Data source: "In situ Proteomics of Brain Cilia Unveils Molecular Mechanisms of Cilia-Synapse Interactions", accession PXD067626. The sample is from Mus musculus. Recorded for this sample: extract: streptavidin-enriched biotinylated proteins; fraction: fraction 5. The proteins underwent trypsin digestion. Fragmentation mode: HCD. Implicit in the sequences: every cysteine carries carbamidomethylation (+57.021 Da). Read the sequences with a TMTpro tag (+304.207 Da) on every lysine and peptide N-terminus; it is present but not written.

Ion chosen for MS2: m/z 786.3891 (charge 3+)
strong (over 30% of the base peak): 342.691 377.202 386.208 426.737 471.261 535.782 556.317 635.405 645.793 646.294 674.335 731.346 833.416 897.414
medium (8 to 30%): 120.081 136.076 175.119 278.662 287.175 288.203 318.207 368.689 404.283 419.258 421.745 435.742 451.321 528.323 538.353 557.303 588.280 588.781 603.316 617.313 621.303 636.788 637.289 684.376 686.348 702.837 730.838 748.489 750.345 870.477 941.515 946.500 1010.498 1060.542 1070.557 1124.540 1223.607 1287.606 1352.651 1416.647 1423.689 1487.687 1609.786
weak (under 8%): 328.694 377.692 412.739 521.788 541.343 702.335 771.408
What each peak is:
  120.081 immonium F
  136.076 immonium Y
  175.119 y1
  278.662 b2(2+)
  288.203 y2
  342.691 b3(2+)
  377.202 b4-18(2+)
  377.692 b4-17(2+)
  386.208 b4(2+)
  419.258 b1
  426.737 b5-18(2+)
  435.742 b5(2+)
  471.261 b6(2+)
  528.323 a2
  535.782 b7(2+)
  556.317 b2
  557.303 y5-64
  617.313 b8(2+)
  621.303 y5
  674.335 b9(2+)
  684.376 b3
  686.348 y6-64
  750.345 y6
  771.408 b4
  833.416 y7-64
  870.477 b5
  897.414 y7
  941.515 b6
  946.500 y8-64
  1010.498 y8
  1060.542 y9-64
  1070.557 b7
  1124.540 y9
  1223.607 y10-64
  1287.606 y10
  1352.651 y11-64
  1416.647 y11
  1423.689 y12-64
  1487.687 y12
  1609.786 y14-64
Peptide call: NHQSVAEYNIFEGM(ox)ELR [very high]
Modifications: oxidation on M14
Chemical formula: C96[13C]7H158N26[15N]2O33S
Monoisotopic mass: 2356.1442 Da
Precursor mass error: +0.5 ppm
Intensity explained: 64%
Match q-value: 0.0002
Protein match: Dihydropyrimidinase-related protein 3 (Dpysl3, Q62188)
Location: 424-440
Protein's organism: Mus musculus
Order not fixed by the main ion series: G13-E15